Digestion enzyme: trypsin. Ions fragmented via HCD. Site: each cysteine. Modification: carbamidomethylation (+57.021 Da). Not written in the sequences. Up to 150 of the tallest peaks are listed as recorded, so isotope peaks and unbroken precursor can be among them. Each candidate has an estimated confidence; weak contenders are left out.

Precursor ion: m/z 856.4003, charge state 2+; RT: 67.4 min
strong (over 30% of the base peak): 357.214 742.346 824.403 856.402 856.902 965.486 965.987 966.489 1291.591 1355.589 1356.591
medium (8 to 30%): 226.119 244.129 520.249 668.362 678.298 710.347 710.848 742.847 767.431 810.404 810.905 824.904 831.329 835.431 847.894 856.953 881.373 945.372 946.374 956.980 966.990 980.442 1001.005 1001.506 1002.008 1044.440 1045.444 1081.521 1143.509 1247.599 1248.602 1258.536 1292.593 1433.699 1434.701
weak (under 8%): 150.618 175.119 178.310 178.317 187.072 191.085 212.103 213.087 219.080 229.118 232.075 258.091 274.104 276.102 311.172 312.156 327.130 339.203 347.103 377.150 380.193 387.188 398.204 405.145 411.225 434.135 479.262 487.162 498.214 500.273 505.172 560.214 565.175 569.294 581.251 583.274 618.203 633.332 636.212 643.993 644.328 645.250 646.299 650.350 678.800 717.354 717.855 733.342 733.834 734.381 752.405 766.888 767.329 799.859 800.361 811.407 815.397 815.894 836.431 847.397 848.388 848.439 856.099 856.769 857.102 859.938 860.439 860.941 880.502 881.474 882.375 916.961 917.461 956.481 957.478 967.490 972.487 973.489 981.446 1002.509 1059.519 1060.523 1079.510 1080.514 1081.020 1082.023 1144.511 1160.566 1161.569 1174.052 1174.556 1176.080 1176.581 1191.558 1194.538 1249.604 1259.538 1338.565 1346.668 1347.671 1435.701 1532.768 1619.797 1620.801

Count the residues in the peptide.
13 residues in total.

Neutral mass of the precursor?
Mass (neutral) 1710.786 Da, computed as (m/z − 1.00728) × 2.

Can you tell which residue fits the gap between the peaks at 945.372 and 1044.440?
Gap: 99.068 | Match: valine (V) | Residue mass: 99.068

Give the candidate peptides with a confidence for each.
LDKPDVVNWM(ox)CYR
Posterior probability: 0.99

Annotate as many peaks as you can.
y1 at 175.119, b2 at 229.118, int. PDV at 312.156, b3-H2O at 339.203, b3 at 357.214, int. PDVV at 411.225, y3 at 498.214, b5 at 569.294, y4-CH4SO at 581.251, y4 at 645.250, y10-CH4SO(2+) at 646.299, b6-H2O at 650.350, b6 at 668.362, y10(2+) at 678.298, y10(2+) M+1 at 678.800, y11-CH4SO(2+) at 710.347, y11-CH4SO(2+) M+1 at 710.848, y11-H2O(2+) at 733.342, y11-NH3(2+) at 733.834, y11(2+) at 742.346, y11(2+) M+1 at 742.847, y5-CH4SO at 767.329, b7 at 767.431, y12(2+) at 799.859, y12(2+) M+1 at 800.361, prec-CH4SO(2+) at 824.403, prec-CH4SO(2+) M+1 at 824.904, y5 at 831.329, prec-H2O(2+) at 847.397, prec-NH3(2+) at 847.894, prec-NH3(2+) M+1 at 848.388, prec(2+) at 856.402, prec(2+) M+1 at 856.902, y6-CH4SO at 881.373, b8 at 881.474, y6-CH4SO M+1 at 882.375, y6 at 945.372, y6 M+1 at 946.374, y7-CH4SO at 980.442, y7-CH4SO M+1 at 981.446, y7 at 1044.440, y7 M+1 at 1045.444, y8-CH4SO at 1079.510, y8-CH4SO M+1 at 1080.514, y8 at 1143.509, y8 M+1 at 1144.511, y9-CH4SO at 1194.538, y9 at 1258.536, y9 M+1 at 1259.538, y10-CH4SO at 1291.591, y10-CH4SO M+1 at 1292.593, y10-NH3 at 1338.565, y10 at 1355.589, y10 M+1 at 1356.591

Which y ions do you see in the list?
y1, y3, y4, y5, y6, y7, y8, y9, y10, y11 and y12.

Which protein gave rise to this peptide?
Phosphatidylcholine-sterol acyltransferase (LCAT, P04180), residues 64 to 76.

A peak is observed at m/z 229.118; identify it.
Ion b2 is the peak at m/z 229.118: the first 2 residues (LD), charge 1+.